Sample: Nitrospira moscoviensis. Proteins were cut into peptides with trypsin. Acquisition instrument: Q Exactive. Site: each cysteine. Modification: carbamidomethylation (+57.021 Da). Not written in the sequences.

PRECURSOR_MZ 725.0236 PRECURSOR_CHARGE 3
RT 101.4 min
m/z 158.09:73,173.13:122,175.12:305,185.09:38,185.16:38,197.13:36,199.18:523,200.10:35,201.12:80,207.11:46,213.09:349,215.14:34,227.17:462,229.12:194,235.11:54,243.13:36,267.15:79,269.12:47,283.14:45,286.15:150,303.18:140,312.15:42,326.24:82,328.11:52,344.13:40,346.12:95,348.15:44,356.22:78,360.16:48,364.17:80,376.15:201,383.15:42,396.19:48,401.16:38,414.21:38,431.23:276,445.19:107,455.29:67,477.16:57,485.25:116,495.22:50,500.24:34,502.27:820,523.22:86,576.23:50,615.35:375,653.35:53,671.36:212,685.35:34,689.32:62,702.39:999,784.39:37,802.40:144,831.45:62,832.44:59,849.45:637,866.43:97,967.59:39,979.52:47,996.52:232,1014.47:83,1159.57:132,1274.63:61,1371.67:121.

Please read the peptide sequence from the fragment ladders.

Precursor m/z = 725.0236, charge = 3+, neutral mass = 2172.049 Da.

For the y series, read from the C-terminus and start from water plus a proton (19.018):
y1 175.12: +156.10 = R
y2 303.18: +128.06 = Q
y3 431.23: +128.05 = Q
y4 502.27: +71.04 = A
y5 615.35: +113.08 = L/I
y6 702.39: +87.04 = S
y7 849.45: +147.06 = F
y8 996.52: +147.07 = F
y9 1159.57: +163.05 = Y
y? 1371.67: +212.10 = residues not identified by this step
MH+ minus the last y ion: 801.39 = residues not identified by this step

b series from the N-terminal end, starting value H+ (1.007):
b2 227.17: +226.16 = possibly L/I + L/I
b3 326.24: +99.07 = V
b4 455.29: +129.05 = E
b6 671.36: +216.07 = a gap that may be D + T, or E + S (this step gives no order)
b7 802.40: +131.04 = M
b9 1014.47: +212.07 = a gap that may be D + P (this step gives no order)

What the steps support is <gap 226.16>VE<gap 216.07>M<gap 212.07>YFFSLAQQR; they leave the rest open. L is written for L/I.

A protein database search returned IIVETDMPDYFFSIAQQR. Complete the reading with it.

Gap 226.16 -> II (226.168)
Gap 216.07 -> TD (216.075)
Gap 212.07 -> PD (212.080)
Whole peptide: calculated 2172.056 Da, measured 2172.049.

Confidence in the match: 0.99
Fragment ions: y1 at 175.12, y2 at 303.18, y3 at 431.23, y4 at 502.27, y5 at 615.35, y6 at 702.39, y7 at 849.45, y8 at 996.52, y9 at 1159.57, y10 at 1274.63, y11 at 1371.67, b2 at 227.17, b3 at 326.24, b4 at 455.29, b6 at 671.36, b7 at 802.40, b9 at 1014.47, y1-NH3 at 158.09, y2-NH3 at 286.15, y3-NH3 at 414.21, y4-NH3 at 485.25, y6-NH3 at 685.35, y7-H2O at 831.45, y7-NH3 at 832.44, b6-H2O at 653.35, b7-H2O at 784.39, a2 at 199.18, internal SI-CO at 173.13, internal PD-CO at 185.09, internal AQ at 200.10, internal SI at 201.12, internal FS-CO at 207.11, internal PD at 213.09, internal VE at 229.12, internal FS at 235.11, internal ETD-H2O at 328.11, internal DMP at 344.13, internal ETD at 346.12, internal PDY at 376.15, internal VETD at 445.19, internal ETDM at 477.16